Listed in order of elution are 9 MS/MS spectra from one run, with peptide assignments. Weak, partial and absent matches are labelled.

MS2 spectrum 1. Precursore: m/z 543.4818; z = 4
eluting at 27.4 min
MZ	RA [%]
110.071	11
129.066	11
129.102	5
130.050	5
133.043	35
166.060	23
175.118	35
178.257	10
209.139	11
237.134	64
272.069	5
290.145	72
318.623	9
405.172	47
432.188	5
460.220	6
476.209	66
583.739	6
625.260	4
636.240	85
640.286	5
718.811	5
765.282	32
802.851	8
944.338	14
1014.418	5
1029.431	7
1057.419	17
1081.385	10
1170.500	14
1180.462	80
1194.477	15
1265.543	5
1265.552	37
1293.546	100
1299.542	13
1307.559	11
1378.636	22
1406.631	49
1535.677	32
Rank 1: VHKEC[Carbamidomethyl]C[Carbamidomethyl]H[Carbamidomethyl]GDLLEC[Carbamidomethyl]ADDR
Posterior probability: 30%
Other candidates: VHK[Carbamidomethyl]EC[Carbamidomethyl]C[Carbamidomethyl]HGDLLEC[Carbamidomethyl]ADDR, probability 20%; VHKE[Carbamidomethyl]C[Carbamidomethyl]C[Carbamidomethyl]HGDLLEC[Carbamidomethyl]ADDR, probability 15%; VHKEC[Carbamidomethyl]C[Carbamidomethyl]HGD[Carbamidomethyl]LLEC[Carbamidomethyl]ADDR, probability 10%
Same sequence; the site is what is uncertain.
What each peak is, taking the likeliest candidate: 110.071 -> imm(H) | 133.043 -> imm(C(cam)) | 175.118 -> y_1 | 209.139 -> a_2 | 237.134 -> b_2 | 290.145 -> y_2 | 318.623 -> y_5++ | 405.172 -> y_3 | 476.209 -> y_4 | 636.240 -> y_5 | 765.282 -> y_6 | 1180.462 -> b_9 | 1265.552 -> a_10 | 1293.546 -> b_10 | 1378.636 -> a_11 | 1406.631 -> b_11 | 1535.677 -> b_12

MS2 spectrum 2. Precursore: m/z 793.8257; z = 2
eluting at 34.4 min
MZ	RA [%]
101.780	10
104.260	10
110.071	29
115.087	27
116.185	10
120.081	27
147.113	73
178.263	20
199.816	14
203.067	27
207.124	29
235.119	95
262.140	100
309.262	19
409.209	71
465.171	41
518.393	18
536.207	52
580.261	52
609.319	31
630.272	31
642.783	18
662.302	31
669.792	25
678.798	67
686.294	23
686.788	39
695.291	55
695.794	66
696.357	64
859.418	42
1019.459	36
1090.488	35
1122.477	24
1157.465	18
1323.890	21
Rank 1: DDQ[Deamidated]HAC[Carbamidomethyl]YSTVFDK
Posterior probability: 90%
Bond coverage: 9 of 12
What each peak is: 110.071 -> imm(H) | 120.081 -> imm(F) | 147.113 -> y_1 | 203.067 -> a_2 | 262.140 -> y_2 | 409.209 -> y_3 | 609.319 -> y_5 | 669.792 -> y_11-H2O++ | 678.798 -> y_11++ | 696.357 -> y_6 | 859.418 -> y_7 | 1019.459 -> y_8 | 1090.488 -> y_9

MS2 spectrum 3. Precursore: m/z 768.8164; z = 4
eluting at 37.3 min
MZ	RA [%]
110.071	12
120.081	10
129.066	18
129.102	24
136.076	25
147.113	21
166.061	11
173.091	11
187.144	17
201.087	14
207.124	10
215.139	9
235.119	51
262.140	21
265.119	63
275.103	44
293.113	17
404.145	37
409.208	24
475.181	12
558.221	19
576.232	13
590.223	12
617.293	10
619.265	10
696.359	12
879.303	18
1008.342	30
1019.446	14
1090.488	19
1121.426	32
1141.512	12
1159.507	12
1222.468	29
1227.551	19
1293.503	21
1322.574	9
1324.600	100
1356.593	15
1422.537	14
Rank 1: EYEATLEEC[Carbamidomethyl]C[Carbamidomethyl]AKDDQ[Deamidated]HAC[Carbamidomethyl]YSTVFDK at M+2
Posterior probability: 85%
Bond coverage: 9 of 24
What each peak is: 110.071 -> imm(H) | 120.081 -> imm(F) | 129.102 -> y_1-H2O | 136.076 -> imm(Y) | 147.113 -> y_1 | 173.091 -> int(AT) | 187.144 -> int(TL-CO) | 201.087 -> int(EA) | 215.139 -> int(TL) | 262.140 -> y_2 | 265.119 -> a_2 | 275.103 -> b_2-H2O | 293.113 -> b_2 | 404.145 -> b_3-H2O | 409.208 -> y_3 | 475.181 -> b_4-H2O | 576.232 -> b_5-H2O | 696.359 -> y_6 | 1019.446 -> y_8 | 1090.488 -> y_9 | 1222.468 -> b_20-H2O++ | 1227.551 -> y_10 | 1356.593 -> y_11

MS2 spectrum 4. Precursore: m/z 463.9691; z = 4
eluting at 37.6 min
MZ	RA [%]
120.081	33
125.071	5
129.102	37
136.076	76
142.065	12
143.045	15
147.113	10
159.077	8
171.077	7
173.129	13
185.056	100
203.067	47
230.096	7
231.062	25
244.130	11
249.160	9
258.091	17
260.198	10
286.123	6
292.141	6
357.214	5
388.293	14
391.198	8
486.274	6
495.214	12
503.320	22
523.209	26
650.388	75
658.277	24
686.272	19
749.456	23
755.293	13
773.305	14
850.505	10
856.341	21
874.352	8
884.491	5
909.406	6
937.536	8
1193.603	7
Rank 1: DDPH[Carbamidomethyl]AC[Carbamidomethyl]YSTVFDKLK
Posterior probability: 60%
Other candidates: [Carbamidomethyl]-DDPHAC[Carbamidomethyl]YSTVFDKLK, probability 10%
Same sequence; the site is what is uncertain.
What each peak is, taking the likeliest candidate: 120.081 -> imm(F) | 129.102 -> y_1-H2O | 136.076 -> imm(Y) | 147.113 -> y_1 | 203.067 -> a_2 | 231.062 -> b_2 | 244.130 -> int(DK) | 260.198 -> y_2 | 292.141 -> int(PH[Carbamidomethyl]) | 357.214 -> int(DKL) | 388.293 -> y_3 | 391.198 -> int(FDK) | 503.320 -> y_4 | 523.209 -> int(PH[Carbamidomethyl]AC[Carbamidomethyl]) | 650.388 -> y_5 | 686.272 -> int(PH[Carbamidomethyl]AC[Carbamidomethyl]Y) | 749.456 -> y_6 | 773.305 -> int(PH[Carbamidomethyl]AC[Carbamidomethyl]YS) | 850.505 -> y_7 | 937.536 -> y_8

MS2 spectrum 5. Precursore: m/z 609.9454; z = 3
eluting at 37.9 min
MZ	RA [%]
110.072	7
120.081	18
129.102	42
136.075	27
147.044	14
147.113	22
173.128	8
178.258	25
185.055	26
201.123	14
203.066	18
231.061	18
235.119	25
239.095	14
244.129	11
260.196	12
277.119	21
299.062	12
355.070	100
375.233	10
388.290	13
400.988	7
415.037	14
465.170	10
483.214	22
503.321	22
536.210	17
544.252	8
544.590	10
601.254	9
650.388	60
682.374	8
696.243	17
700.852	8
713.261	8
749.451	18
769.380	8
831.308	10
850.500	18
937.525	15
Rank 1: DDQ[Deamidated]HAC[Carbamidomethyl]YSTVFDKLK
Posterior probability: 90%
Bond coverage: 9 of 14
What each peak is: 110.072 -> imm(H) | 120.081 -> imm(F) | 129.102 -> y_1-H2O | 136.075 -> imm(Y) | 147.113 -> y_1 | 203.066 -> a_2 | 231.061 -> b_2 | 260.196 -> y_2 | 375.233 -> y_6++ | 388.290 -> y_3 | 503.321 -> y_4 | 650.388 -> y_5 | 749.451 -> y_6 | 850.500 -> y_7 | 937.525 -> y_8

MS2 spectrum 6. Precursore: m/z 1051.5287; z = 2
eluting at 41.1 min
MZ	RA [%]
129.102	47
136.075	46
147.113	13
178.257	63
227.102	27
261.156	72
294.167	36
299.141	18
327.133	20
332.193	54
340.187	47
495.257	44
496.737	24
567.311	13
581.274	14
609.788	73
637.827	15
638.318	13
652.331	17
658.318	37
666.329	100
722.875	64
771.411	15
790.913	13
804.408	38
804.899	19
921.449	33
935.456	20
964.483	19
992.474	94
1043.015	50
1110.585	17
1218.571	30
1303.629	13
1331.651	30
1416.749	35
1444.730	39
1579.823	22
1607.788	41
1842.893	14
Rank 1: no peptide assigned

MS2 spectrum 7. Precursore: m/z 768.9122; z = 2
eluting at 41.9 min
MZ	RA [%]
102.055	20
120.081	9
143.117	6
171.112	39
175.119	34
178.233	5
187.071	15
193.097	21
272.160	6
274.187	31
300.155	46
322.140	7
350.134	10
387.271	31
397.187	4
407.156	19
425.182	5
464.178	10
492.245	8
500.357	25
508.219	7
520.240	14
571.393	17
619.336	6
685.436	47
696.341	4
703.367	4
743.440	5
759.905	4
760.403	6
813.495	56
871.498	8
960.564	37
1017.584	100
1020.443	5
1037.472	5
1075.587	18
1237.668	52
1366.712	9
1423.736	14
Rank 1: unknown

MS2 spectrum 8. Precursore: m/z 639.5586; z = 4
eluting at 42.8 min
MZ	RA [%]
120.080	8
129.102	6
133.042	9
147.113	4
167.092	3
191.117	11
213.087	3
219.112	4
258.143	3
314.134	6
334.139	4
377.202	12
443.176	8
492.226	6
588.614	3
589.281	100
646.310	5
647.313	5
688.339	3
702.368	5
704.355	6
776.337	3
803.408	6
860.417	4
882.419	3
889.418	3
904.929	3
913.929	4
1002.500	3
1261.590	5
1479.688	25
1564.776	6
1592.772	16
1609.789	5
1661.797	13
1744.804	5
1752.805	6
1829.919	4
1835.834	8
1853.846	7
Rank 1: AFDEKLFTFH[Carbamidomethyl]ADIC[Carbamidomethyl]TLPDTEK
Posterior probability: 60%
Other candidates: AFDEK[Carbamidomethyl]LFTFHADIC[Carbamidomethyl]TLPDTEK, probability 5%
Same sequence; the site is what is uncertain.
What each peak is, taking the likeliest candidate: 120.080 -> imm(F) | 129.102 -> y_1-H2O | 133.042 -> imm(C(cam)) | 147.113 -> y_1 | 191.117 -> a_2 | 213.087 -> int(PD) | 219.112 -> b_2 | 258.143 -> y_2-H2O | 314.134 -> int(PDT) | 334.139 -> b_3 | 377.202 -> y_3 | 443.176 -> int(PDTE) | 492.226 -> y_4 | 589.281 -> y_5 | 647.313 -> b_10++ | 702.368 -> y_6 | 704.355 -> b_6 | 803.408 -> y_7 | 1479.688 -> b_12 | 1564.776 -> a_13 | 1592.772 -> b_13 | 1752.805 -> b_14 | 1835.834 -> b_15-H2O | 1853.846 -> b_15

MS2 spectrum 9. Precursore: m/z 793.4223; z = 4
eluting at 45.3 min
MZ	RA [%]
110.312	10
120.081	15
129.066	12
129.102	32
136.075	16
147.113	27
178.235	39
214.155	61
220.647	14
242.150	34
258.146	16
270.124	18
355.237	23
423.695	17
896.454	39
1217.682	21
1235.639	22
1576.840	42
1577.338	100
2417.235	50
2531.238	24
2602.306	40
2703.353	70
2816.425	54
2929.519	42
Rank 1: QLLLTADDRVNPC[Carbamidomethyl]IGGVILFH[Carbamidomethyl]ETLYQK
Posterior probability: 25%
Other candidates: QLLLTADDRVNPC[Carbamidomethyl]IGGVILFHE[Carbamidomethyl]TLYQK, probability 10%
Same sequence; the site is what is uncertain.
What each peak is, taking the likeliest candidate: 120.081 -> imm(F) | 129.102 -> y_1-H2O | 136.075 -> imm(Y) | 147.113 -> y_1 | 214.155 -> a_2 | 242.150 -> b_2 | 258.146 -> y_2-NH3 | 355.237 -> b_3 | 1235.639 -> y_9 | 2602.306 -> y_22 | 2703.353 -> y_23 | 2816.425 -> y_24 | 2929.519 -> y_25

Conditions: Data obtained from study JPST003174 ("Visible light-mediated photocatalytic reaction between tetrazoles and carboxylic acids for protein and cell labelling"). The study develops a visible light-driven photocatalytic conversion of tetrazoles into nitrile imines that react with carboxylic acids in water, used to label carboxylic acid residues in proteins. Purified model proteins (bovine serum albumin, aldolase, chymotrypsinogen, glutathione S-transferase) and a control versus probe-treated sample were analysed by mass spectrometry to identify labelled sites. Experimental condition: material: bovine serum albumin protein. Proteolysis: trypsin. Dissociation method: HCD.